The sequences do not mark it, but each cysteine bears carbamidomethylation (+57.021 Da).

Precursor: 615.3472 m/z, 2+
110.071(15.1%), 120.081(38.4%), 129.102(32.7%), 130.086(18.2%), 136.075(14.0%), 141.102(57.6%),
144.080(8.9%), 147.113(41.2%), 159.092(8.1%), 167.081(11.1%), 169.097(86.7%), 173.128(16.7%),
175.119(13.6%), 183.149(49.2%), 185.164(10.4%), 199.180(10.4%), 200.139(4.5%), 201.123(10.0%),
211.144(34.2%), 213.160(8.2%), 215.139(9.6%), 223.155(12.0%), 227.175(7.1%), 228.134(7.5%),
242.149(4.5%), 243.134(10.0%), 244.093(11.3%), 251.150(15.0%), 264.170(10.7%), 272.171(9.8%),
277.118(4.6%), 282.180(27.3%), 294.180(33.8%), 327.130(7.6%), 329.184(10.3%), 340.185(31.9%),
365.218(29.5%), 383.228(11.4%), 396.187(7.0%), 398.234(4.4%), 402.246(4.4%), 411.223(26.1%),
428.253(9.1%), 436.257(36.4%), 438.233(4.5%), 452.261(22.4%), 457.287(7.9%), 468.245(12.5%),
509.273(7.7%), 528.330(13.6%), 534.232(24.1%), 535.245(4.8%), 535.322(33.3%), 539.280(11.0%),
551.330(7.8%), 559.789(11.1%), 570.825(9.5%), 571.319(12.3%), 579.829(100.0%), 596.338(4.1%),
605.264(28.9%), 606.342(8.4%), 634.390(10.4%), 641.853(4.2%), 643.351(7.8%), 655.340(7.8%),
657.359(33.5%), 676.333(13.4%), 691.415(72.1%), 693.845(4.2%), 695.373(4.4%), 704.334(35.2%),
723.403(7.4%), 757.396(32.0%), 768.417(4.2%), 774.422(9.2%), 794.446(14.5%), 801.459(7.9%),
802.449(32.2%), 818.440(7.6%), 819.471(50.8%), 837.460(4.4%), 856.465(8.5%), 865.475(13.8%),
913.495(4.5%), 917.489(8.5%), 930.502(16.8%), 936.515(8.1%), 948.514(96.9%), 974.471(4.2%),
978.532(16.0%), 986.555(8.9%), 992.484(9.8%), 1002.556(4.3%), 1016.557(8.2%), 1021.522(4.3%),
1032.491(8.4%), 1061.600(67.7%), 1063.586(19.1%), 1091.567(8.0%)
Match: APLEQGVVAAFK
Conf.: secure
Modified residues: none; Chemical formula: C57H92N14O16; Theoretical neutral mass: 1228.6816 Da; Mass error: -1.4 ppm; Bond coverage: 11 of 11; Source protein: Tigger transposable element-derived protein 5 (TIGD5, Q53EQ6); Position in protein: 415-426; Protein's organism: Homo sapiens; Order not fixed by the main ion series: none
Fragment matches: y11^2+ = 579.829; y9 = 948.514; b2 = 169.097; y7 = 691.415; y10 = 1061.600; a2 = 141.102; y8 = 819.471; internal-PL-CO = 183.149; y1 = 147.113; Imm-F = 120.081; y4 = 436.257; internal-PL = 211.144; y2 = 294.180; y5 = 535.322; y1-H2O = 129.102; y8-NH3 = 802.449; internal-PLE = 340.185; y3 = 365.218; b3 = 282.180; b4 = 411.223; y1-NH3 = 130.086; y9-H2O = 930.502; b8 = 794.446; b9 = 865.475; internal-PLEQ = 468.245; y11-NH3^2+ = 571.319; a4 = 383.228; b5 = 539.280; b3-H2O = 264.170; y6 = 634.390; internal-LE = 243.134; internal-LE-CO = 215.139; y11-H2O^2+ = 570.825; p-H2O^2+ = 606.342; b10 = 936.515; internal-VAA = 242.149; b7 = 695.373

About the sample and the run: The sample analysed here came from Homo sapiens. Fragmentation = HCD.